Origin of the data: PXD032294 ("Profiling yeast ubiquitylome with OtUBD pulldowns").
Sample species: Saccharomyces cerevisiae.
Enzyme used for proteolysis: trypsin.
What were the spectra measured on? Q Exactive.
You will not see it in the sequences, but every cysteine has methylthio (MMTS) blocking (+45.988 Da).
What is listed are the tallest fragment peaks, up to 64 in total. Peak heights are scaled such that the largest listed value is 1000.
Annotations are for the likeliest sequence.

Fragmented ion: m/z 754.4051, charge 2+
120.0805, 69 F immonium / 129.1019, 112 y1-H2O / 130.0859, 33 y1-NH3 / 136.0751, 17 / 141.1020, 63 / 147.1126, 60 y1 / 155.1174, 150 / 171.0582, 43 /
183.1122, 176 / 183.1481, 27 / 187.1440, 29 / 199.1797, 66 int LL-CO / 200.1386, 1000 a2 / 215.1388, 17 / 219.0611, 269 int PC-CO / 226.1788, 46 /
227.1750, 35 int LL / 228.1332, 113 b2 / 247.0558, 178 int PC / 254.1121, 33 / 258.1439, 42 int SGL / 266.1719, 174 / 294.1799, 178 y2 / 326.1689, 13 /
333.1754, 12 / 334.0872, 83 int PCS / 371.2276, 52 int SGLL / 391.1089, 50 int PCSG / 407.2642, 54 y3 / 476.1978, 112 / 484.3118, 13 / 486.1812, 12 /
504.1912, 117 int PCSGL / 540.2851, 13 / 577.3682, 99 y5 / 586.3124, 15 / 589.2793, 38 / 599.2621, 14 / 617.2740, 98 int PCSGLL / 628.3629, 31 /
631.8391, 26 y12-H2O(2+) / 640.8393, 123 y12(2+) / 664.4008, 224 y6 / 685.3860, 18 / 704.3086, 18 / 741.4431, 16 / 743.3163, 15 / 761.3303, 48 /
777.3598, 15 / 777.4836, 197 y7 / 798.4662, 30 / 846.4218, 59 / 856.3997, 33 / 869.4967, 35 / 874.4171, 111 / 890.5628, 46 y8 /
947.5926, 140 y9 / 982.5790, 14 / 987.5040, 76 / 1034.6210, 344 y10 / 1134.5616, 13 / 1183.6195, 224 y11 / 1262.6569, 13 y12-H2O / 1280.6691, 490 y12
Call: NIPCSGLLSGLIFK (confidence 99%)
Chemical formula: C68H114N16O18S2
Calculated monoisotopic mass: 1506.7938 Da
Error: +1.2 ppm
Matched intensity: 75%
Bond coverage: 11 of 13
Source protein: Long-chain-fatty-acid--CoA ligase 4 (FAA4, P47912)
Protein's organism: Saccharomyces cerevisiae